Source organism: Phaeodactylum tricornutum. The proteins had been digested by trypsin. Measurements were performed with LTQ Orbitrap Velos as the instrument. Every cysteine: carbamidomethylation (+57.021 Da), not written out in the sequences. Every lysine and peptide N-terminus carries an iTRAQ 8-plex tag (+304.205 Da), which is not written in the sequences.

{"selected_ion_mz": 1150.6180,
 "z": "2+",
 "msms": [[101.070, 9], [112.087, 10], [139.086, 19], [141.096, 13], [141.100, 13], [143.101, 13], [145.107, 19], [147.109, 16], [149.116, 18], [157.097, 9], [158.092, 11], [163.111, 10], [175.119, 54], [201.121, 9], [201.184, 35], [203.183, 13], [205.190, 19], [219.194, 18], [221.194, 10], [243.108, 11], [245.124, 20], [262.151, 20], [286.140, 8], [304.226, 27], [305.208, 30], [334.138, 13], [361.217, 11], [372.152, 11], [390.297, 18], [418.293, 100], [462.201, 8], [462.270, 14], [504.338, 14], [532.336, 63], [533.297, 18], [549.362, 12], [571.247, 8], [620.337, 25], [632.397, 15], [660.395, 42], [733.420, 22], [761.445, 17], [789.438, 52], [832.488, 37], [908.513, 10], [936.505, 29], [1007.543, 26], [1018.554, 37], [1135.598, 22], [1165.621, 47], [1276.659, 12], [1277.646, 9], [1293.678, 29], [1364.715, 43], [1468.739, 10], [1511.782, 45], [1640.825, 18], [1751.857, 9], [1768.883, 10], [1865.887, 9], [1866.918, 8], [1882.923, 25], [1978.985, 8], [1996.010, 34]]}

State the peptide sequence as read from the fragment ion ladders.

The precursor ion at m/z 1150.6180 carries charge 2+, so its neutral mass is 2299.221 Da.

y ladder from the C-terminus, baseline water + proton = 19.018:
y1 175.119: +156.101 = R
y2 262.151: +87.032 = S
y3 361.217: +99.066 = V
y4 462.270: +101.053 = T
y5 533.297: +71.027 = A
y6 620.337: +87.040 = S
y7 733.420: +113.083 = L/I
y8 832.488: +99.068 = V
y ion 1018.554: +186.066 = possibly W, or A + D, or E + G
y ion 1165.621: +147.067 = F
y ion 1293.678: +128.057 = Q
y ion 1364.715: +71.037 = A
y ion 1511.782: +147.067 = F
y ion 1640.825: +129.043 = E
y ion 1768.883: +128.058 = Q
y ion 1882.923: +114.040 = N
The whole peptide (MH+) lies 417.31 above the last y ion, matching L/I with the terminal +304.21

b-ion ladder, read starting at the N-terminus, from a single proton (1.007):
b1 418.293: +417.286 = L/I with the terminal +304.21
b2 532.336: +114.043 = N
b3 660.395: +128.059 = Q
b4 789.438: +129.043 = E
b5 936.505: +147.067 = F
b6 1007.543: +71.038 = A
b7 1135.598: +128.055 = Q
b ion 1468.739: +333.141 = possibly F + W

What the steps support is LNQEFAQF[186.066 Da]VLSATVSR; they leave the rest open. L = Leu or Ile.

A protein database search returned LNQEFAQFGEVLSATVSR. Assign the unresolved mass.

- GE: calculated 186.064, observed 186.066
Total: 2299.212 Da calculated, 2299.221 Da from the precursor.

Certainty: confident, 99%
Annotation:
- 101.07: Q immonium
- 112.09: R-NH3 immonium
- 158.09: y1-NH3
- 175.12: y1
- 201.12: int(LS)
- 243.11: int(NQ)
- 245.12: y2-NH3
- 262.15: y2
- 286.14: int(GEV)
- 334.14: int(FGE)
- 361.22: y3
- 372.15: int(NQE)
- 390.30: a1
- 418.29: b1
- 462.20: int(QFGE)
- 462.27: y4
- 504.34: a2
- 532.34: b2
- 533.30: y5
- 620.34: y6
- 632.40: a3
- 660.40: b3
- 733.42: y7
- 761.45: a4
- 789.44: b4
- 832.49: y8
- 908.51: a5
- 936.51: b5
- 1007.54: b6
- 1018.55: y10
- 1135.60: b7
- 1165.62: y11
- 1276.66: y12-NH3
- 1293.68: y12
- 1364.72: y13
- 1468.74: b10
- 1511.78: y14
- 1640.83: y15
- 1751.86: y16-NH3
- 1768.88: y16
- 1865.89: y17-NH3
- 1882.92: y17